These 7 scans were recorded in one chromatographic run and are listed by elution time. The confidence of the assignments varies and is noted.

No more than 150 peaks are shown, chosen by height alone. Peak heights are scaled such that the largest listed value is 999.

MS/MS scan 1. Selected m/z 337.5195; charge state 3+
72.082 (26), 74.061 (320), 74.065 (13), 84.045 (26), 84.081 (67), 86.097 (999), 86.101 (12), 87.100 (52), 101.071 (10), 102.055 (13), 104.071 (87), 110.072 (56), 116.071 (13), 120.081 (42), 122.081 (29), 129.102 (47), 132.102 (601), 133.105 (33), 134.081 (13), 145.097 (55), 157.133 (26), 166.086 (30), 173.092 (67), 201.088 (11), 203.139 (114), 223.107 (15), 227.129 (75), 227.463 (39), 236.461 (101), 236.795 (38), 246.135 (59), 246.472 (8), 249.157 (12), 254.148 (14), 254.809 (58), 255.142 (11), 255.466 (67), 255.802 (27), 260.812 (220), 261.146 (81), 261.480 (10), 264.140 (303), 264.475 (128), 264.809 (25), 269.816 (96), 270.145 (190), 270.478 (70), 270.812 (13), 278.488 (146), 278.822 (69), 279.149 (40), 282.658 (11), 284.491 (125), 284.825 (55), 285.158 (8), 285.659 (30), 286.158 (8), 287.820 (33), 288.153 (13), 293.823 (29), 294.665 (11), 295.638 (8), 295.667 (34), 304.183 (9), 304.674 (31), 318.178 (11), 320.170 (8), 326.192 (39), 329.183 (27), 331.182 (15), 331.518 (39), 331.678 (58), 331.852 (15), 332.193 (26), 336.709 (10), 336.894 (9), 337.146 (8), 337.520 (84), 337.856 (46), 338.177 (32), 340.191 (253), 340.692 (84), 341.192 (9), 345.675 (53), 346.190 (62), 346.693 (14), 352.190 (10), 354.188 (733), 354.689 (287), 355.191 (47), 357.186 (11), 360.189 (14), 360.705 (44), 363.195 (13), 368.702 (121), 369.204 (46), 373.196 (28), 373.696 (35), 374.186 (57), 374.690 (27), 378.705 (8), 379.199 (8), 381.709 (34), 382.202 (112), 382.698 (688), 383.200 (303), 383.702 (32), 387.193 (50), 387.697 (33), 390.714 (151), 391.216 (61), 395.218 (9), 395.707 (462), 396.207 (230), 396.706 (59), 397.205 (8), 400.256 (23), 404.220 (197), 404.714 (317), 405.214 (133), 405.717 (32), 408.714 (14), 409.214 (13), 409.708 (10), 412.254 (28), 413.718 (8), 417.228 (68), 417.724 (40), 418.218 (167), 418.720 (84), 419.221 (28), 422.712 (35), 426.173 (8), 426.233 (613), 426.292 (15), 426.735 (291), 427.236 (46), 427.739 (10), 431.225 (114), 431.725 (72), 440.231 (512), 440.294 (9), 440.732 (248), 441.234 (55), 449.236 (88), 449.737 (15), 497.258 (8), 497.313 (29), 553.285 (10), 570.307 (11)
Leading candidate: AERRGHTAL, fairly high
Marked peaks:
74.06 → imm T
84.05 → imm E-H2O
86.10 → imm L/I
87.10 → imm L/I isotope
102.06 → imm E
110.07 → imm H
132.10 → y1
133.11 → y1 isotope
173.09 → a2
201.09 → b2
203.14 → y2
285.66 → b5++
286.16 → b5++ isotope
331.52 → p-H2O+++
331.85 → p-H2O+++ isotope
337.52 → p+++
337.86 → p+++ isotope
345.68 → b6-NH3++
354.19 → b6++
354.69 → b6++ isotope
355.19 → b6++ 2nd isotope
357.19 → b3
395.71 → b7-H2O++
396.21 → b7-H2O++ isotope
396.71 → b7-H2O++ 2nd isotope
397.21 → b7-H2O++ 3rd isotope
404.71 → b7++
405.21 → b7++ isotope
405.72 → b7++ 2nd isotope
431.23 → b8-H2O++
431.73 → b8-H2O++ isotope
440.23 → b8++
440.73 → b8++ isotope
441.23 → b8++ 2nd isotope
553.29 → b5-NH3
570.31 → b5

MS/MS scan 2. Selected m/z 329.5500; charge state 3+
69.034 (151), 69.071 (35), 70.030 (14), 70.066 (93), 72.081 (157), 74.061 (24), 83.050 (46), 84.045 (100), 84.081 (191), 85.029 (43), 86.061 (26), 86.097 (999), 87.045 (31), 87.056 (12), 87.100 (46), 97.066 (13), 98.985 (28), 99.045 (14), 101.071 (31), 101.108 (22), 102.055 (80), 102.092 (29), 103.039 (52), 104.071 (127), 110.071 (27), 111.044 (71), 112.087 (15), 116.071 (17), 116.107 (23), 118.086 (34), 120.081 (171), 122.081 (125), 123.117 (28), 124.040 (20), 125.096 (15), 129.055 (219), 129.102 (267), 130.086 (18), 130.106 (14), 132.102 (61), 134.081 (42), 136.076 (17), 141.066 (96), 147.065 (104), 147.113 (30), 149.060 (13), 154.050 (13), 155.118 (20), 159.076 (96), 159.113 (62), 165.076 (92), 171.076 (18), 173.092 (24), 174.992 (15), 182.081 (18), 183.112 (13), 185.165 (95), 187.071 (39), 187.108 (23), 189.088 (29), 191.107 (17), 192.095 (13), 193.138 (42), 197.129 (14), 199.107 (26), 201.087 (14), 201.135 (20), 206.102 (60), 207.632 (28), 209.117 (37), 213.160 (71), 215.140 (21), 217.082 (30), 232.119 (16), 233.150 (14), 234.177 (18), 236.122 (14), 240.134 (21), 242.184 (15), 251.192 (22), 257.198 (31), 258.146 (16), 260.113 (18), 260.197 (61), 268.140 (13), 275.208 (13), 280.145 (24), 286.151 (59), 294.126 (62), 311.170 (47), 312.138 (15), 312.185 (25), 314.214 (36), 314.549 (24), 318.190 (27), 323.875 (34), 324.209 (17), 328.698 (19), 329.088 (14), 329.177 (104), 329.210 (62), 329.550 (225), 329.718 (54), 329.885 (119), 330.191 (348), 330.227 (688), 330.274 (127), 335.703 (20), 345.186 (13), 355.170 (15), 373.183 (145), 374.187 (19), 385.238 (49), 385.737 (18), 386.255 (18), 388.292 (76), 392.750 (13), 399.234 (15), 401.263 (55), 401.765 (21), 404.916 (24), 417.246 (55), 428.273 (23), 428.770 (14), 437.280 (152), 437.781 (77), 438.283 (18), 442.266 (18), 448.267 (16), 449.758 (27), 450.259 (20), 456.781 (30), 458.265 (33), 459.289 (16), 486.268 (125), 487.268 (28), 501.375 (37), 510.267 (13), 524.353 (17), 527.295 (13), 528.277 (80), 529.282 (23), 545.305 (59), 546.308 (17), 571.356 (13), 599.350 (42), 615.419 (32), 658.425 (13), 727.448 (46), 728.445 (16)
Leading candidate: RESLIKKI, fairly high
Marked peaks:
84.05 → imm E-H2O
84.08 → imm K-NH3
86.10 → imm L/I
87.10 → imm L/I isotope
101.11 → imm K
102.06 → imm E
112.09 → imm R-NH3
132.10 → y1
242.18 → y2-H2O
251.19 → y4++
260.20 → y2
268.14 → b2-H2O
286.15 → b2
323.88 → p-NH3+++
324.21 → p-NH3+++ isotope
329.55 → p+++
329.89 → p+++ isotope
345.19 → a3
355.17 → b3-H2O
373.18 → b3
374.19 → b3 isotope
388.29 → y3
428.27 → b7++
486.27 → b4
487.27 → b4 isotope
501.38 → y4
571.36 → a5
599.35 → b5
727.45 → b6
728.45 → b6 isotope

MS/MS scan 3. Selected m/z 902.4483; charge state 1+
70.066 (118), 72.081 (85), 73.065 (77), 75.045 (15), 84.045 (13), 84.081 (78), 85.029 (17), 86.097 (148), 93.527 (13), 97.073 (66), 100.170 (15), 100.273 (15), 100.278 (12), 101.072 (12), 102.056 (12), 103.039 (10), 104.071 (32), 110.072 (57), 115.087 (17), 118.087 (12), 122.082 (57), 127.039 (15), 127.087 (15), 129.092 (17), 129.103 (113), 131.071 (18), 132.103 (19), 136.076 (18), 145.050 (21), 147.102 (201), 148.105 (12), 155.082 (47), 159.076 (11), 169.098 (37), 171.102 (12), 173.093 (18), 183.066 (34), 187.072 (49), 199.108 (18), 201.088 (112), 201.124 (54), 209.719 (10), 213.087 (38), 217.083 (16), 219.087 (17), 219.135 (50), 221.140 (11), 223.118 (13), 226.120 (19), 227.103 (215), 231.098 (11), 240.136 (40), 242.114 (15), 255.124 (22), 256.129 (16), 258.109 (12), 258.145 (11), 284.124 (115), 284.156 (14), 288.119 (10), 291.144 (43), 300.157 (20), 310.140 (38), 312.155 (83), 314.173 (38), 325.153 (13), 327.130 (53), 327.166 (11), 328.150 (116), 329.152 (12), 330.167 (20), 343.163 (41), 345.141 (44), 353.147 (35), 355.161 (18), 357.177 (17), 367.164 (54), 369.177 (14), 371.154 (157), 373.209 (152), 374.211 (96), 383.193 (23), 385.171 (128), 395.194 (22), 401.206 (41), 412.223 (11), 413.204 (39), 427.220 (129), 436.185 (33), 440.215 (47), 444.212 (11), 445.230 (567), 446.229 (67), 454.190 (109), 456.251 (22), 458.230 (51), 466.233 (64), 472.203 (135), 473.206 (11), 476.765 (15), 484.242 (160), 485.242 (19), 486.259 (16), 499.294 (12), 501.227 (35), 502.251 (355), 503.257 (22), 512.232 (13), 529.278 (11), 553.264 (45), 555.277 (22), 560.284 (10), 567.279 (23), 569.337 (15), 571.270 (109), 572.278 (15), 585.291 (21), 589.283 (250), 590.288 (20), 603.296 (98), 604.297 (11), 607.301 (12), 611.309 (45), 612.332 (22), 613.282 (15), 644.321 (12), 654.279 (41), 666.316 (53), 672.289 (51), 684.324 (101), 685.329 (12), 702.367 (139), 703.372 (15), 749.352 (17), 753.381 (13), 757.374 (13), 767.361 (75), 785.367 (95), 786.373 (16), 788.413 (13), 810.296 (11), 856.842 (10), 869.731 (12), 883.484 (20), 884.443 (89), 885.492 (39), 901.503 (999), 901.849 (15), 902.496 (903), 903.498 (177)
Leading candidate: TENIPETV, fairly high
Marked peaks:
70.07 → imm P
72.08 → imm V
84.05 → imm E-H2O
86.10 → imm L/I
102.06 → imm E
118.09 → y1
201.12 → y2-H2O
219.14 → y2
231.10 → b2
310.14 → internal PET-H2O
328.15 → internal PET
329.15 → internal PET isotope
330.17 → y3-H2O
345.14 → b3
357.18 → internal ENI
427.22 → y4-H2O
440.22 → b4-H2O
445.23 → y4
446.23 → y4 isotope
458.23 → b4
555.28 → b5
666.32 → b6-H2O
684.32 → b6
685.33 → b6 isotope
757.37 → a7
767.36 → b7-H2O
785.37 → b7
786.37 → b7 isotope
884.44 → p-H2O
Probably co-isolated: DIATGPESL (1+), giving y1 132.10, b3 300.16, b4 401.21, y5 502.25, y6 603.30

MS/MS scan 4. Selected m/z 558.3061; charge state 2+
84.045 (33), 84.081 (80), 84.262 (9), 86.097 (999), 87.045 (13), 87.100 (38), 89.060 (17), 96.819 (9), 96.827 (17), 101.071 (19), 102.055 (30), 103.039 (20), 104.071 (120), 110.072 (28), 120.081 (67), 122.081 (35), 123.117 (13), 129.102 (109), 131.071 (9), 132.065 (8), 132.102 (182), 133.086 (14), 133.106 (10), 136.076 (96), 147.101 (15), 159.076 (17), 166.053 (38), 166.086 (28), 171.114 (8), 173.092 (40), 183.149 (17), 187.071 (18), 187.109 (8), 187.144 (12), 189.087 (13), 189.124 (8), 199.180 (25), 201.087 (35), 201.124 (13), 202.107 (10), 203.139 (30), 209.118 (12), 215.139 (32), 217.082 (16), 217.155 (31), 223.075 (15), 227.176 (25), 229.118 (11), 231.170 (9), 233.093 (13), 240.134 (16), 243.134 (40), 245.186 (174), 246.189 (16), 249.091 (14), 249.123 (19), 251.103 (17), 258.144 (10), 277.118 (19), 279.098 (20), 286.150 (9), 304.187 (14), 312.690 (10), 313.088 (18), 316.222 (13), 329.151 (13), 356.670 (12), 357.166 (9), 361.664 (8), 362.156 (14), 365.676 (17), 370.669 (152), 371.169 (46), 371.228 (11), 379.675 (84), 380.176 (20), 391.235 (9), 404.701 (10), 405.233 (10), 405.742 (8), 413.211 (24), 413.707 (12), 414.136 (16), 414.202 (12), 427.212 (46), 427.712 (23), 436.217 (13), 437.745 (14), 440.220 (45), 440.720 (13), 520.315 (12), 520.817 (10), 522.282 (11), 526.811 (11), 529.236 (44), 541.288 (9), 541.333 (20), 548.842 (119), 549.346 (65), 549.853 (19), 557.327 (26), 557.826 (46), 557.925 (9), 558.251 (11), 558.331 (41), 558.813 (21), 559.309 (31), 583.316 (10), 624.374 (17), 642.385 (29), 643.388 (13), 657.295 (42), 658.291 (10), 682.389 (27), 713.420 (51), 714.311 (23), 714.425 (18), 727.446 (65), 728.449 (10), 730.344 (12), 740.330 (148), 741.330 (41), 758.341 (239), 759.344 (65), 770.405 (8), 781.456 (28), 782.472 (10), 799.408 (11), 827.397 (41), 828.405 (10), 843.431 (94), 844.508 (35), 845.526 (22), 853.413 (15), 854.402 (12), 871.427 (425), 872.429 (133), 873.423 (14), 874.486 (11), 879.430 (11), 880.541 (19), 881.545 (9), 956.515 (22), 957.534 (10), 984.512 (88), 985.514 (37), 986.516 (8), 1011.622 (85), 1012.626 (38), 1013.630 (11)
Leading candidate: REQDQTLLL, fairly high
Marked peaks:
84.05 → imm E-H2O
86.10 → imm L/I
87.10 → imm L/I isotope
101.07 → imm Q
102.06 → imm E
132.10 → y1
133.11 → y1 isotope
187.14 → internal TL-CO
215.14 → internal TL
227.18 → y2-H2O
245.19 → y2
246.19 → y2 isotope
286.15 → b2
329.15 → b5++
370.67 → b6-H2O++
371.17 → b6-H2O++ isotope
379.68 → b6++
380.18 → b6++ isotope
427.21 → b7-H2O++
427.71 → b7-H2O++ isotope
436.22 → b7++
529.24 → b4
657.30 → b5
730.34 → a6
740.33 → b6-H2O
741.33 → b6-H2O isotope
758.34 → b6
759.34 → b6 isotope
843.43 → a7
853.41 → b7-H2O
854.40 → b7-NH3
871.43 → b7
872.43 → b7 isotope
956.52 → a8
984.51 → b8
985.51 → b8 isotope
986.52 → b8 2nd isotope

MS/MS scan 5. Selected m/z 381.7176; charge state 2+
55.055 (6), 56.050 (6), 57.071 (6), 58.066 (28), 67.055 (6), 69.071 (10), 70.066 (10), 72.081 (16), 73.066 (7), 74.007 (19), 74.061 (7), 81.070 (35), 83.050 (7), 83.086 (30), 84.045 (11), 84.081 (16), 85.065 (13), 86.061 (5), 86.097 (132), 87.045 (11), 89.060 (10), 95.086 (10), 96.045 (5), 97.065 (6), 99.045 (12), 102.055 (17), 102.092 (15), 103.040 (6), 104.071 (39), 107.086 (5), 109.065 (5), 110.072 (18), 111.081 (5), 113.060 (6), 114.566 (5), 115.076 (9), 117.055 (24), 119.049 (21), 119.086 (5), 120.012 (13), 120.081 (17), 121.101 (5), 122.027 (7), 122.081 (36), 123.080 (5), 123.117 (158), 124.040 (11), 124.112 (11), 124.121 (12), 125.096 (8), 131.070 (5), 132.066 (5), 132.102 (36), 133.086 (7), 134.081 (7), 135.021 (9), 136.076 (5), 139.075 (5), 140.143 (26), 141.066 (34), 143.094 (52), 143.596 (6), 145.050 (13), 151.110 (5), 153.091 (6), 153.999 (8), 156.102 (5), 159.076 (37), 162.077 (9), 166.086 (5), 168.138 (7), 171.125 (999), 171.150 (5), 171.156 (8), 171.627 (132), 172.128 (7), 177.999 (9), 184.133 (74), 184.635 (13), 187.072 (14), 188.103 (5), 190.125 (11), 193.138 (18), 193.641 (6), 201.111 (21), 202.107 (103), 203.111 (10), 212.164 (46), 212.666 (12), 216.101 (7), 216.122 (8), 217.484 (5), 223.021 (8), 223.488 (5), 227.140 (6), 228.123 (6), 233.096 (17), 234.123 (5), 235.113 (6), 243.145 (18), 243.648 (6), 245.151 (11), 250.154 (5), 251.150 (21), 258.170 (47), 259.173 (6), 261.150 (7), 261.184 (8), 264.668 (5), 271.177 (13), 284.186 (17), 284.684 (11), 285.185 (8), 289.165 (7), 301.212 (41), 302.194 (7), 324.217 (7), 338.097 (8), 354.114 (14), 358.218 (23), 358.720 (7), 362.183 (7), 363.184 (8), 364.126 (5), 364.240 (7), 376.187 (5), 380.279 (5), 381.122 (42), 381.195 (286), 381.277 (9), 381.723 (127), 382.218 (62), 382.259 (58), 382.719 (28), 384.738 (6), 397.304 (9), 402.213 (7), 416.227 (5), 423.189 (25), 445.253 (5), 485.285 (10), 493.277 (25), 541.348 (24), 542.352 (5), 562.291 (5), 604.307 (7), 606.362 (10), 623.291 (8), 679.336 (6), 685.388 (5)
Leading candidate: no peptide assigned

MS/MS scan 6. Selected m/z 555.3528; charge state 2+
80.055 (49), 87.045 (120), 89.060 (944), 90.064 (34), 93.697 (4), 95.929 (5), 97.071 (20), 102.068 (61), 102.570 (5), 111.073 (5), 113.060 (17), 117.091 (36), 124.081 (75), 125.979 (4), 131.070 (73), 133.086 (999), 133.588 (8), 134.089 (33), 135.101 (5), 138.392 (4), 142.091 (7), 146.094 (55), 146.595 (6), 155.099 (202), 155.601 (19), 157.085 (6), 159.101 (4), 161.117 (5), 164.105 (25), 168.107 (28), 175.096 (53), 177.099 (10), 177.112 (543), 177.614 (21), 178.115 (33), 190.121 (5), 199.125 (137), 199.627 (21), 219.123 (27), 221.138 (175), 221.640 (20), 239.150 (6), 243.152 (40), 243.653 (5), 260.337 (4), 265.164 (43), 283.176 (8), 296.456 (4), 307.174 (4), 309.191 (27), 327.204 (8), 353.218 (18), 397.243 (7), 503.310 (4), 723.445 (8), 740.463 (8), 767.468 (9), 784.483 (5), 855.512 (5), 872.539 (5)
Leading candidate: no peptide assigned

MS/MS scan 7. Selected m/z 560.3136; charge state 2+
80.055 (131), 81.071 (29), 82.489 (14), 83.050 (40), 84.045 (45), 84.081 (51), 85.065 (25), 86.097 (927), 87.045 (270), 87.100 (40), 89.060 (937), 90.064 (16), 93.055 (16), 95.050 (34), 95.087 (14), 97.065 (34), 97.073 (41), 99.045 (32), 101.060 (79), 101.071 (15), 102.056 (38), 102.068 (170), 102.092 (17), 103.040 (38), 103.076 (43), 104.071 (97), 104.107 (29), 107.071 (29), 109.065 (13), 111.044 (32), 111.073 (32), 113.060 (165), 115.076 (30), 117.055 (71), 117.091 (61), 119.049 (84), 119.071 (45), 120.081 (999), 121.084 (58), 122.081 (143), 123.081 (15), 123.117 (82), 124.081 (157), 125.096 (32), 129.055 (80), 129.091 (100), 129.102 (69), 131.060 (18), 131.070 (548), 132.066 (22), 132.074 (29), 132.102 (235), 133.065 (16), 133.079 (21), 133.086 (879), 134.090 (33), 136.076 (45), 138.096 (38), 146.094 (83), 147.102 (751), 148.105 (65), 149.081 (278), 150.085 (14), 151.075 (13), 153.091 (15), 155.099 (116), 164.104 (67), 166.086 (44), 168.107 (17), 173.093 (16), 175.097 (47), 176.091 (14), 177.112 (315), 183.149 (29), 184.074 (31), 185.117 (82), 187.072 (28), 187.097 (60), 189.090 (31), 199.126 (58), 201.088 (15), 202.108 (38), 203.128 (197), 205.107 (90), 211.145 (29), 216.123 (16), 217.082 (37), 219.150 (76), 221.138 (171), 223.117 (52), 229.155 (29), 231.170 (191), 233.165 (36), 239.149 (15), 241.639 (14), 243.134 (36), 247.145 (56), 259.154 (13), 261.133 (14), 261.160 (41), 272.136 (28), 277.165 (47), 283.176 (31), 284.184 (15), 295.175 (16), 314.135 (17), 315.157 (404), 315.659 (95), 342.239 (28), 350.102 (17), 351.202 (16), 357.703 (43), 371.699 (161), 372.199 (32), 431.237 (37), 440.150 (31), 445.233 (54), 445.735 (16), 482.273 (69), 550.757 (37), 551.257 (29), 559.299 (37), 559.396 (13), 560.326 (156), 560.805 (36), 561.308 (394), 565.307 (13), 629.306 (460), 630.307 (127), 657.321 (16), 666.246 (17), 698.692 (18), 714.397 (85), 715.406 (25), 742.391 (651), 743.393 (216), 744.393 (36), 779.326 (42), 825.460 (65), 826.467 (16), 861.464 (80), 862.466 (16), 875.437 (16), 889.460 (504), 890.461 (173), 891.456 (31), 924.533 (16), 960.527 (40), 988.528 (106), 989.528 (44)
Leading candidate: RDPLM[Oxidation]IFVL, fairly high
Marked peaks:
86.10 → imm L/I
87.10 → imm L/I isotope
120.08 → imm F
121.08 → imm F isotope
132.10 → y1
231.17 → y2
241.64 → b4++
272.14 → b2
315.16 → b5++
315.66 → b5++ isotope
371.70 → b6++
372.20 → b6++ isotope
445.23 → b7++
445.74 → b7++ isotope
482.27 → b4
565.31 → b5-CH4SO
629.31 → b5
630.31 → b5 isotope
714.40 → a6
715.41 → a6 isotope
742.39 → b6
743.39 → b6 isotope
744.39 → b6 2nd isotope
825.46 → b7-CH4SO
826.47 → b7-CH4SO isotope
861.46 → a7
862.47 → a7 isotope
889.46 → b7
890.46 → b7 isotope
924.53 → b8-CH4SO
960.53 → a8
988.53 → b8
989.53 → b8 isotope

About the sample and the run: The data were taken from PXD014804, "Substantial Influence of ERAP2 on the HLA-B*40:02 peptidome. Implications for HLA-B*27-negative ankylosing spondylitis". The sample was taken from Homo sapiens. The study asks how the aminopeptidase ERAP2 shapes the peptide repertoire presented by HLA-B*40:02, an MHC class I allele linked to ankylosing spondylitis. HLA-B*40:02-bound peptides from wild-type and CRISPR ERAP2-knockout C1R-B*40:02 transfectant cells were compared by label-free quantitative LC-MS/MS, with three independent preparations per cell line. The sample: strain: HMy2.C1R transfected with HLA-B*40:02; material: B lymphoblastoid cells; extract: HLA class I-bound peptides (W6/32 immunoaffinity, acid elution). Keep in mind that nobody digested this sample with a protease before measuring it. Fragmentation by HCD; spectra measured on Q Exactive.